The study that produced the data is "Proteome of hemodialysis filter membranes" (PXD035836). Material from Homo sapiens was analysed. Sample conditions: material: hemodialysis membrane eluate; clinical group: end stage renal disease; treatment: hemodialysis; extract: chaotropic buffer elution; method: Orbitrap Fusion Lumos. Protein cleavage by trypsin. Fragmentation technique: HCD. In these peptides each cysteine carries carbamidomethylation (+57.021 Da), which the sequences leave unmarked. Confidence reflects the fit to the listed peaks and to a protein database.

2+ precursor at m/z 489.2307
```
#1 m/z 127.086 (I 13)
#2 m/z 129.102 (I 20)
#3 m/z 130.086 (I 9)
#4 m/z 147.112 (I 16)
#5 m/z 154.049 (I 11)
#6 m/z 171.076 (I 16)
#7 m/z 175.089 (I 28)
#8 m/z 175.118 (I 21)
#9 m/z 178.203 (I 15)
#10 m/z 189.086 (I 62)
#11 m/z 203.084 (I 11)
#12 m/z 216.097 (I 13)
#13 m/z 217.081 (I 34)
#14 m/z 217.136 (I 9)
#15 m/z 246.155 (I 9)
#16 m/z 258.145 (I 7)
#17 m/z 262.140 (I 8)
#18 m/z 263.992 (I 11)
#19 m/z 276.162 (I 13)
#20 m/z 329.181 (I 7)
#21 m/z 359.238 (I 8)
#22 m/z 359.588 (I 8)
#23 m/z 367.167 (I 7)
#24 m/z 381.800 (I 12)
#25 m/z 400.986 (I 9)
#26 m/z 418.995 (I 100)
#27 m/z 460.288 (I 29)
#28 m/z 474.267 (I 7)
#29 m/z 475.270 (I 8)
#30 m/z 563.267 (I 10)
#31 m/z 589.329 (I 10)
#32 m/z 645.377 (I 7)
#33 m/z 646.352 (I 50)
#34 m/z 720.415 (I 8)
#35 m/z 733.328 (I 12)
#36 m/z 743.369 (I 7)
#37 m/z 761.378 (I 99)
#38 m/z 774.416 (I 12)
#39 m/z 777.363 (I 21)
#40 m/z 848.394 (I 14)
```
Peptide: SEDGETLAR, near certain
Elemental formula: C38H64N12O18
Theoretical neutral mass: 976.4462 Da
Mass error: +0.7 ppm
Order not shown by the fragments: S1-E2
Peak labels: 175.118 -> y1 | 189.086 -> a2 | 217.081 -> b2 | 246.155 -> y2 | 359.238 -> y3 | 460.288 -> y4 | 589.329 -> y5 | 646.352 -> y6 | 743.369 -> y7-H2O | 761.378 -> y7